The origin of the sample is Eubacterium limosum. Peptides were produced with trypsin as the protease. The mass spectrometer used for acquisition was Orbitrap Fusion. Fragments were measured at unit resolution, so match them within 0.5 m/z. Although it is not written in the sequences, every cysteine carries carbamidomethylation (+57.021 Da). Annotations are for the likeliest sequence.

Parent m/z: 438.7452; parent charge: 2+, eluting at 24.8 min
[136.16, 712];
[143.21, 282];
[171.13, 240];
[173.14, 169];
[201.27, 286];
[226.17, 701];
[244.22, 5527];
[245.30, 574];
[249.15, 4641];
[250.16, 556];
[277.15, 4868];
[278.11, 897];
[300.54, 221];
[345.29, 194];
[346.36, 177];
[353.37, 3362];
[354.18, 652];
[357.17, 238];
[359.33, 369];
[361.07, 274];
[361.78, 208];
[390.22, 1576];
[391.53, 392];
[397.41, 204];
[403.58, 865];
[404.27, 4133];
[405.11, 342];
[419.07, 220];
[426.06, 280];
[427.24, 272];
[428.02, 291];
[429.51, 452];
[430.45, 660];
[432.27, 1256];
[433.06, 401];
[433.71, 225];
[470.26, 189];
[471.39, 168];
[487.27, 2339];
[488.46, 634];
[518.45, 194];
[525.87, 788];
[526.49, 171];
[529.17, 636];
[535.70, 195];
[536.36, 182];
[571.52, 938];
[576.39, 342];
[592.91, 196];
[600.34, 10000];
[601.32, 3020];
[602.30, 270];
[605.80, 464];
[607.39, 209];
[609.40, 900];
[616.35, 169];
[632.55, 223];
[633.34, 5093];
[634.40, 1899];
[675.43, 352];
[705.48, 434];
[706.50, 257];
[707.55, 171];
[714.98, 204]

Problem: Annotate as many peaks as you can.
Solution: {"244.22": "y2+", "359.33": "y3+", "487.27": "y5+", "600.34": "y6+", "277.15": "b2+", "390.22": "b3+", "633.34": "b6+", "226.17": "y2-H2O+", "249.15": "a2+", "488.46": "y5+ isotope", "601.32": "y6+ isotope", "634.40": "b6+ isotope"}

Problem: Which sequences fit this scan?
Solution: YLLGADPK (99%)

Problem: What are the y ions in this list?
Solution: y2, y3, y5 and y6.

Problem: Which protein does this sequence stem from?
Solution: Phosphoglucomutase (B2M23_05965, A0AAC9W2L6), residues 74 to 81.

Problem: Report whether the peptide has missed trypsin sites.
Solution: It has none.